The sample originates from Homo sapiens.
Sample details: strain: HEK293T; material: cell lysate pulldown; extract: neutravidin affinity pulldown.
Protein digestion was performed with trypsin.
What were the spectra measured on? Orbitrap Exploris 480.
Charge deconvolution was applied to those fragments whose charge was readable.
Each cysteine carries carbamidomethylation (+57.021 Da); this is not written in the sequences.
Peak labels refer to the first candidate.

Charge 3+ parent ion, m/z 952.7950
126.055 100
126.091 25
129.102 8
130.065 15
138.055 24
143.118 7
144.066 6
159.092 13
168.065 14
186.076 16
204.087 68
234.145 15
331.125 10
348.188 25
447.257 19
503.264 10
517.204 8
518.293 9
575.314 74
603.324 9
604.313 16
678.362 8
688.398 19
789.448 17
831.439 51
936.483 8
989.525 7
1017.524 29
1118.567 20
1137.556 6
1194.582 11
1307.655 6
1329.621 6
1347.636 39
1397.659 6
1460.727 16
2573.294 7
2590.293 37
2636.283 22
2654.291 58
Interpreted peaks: none
Likeliest peptide: not identified
Measured neutral mass: 2855.363 Da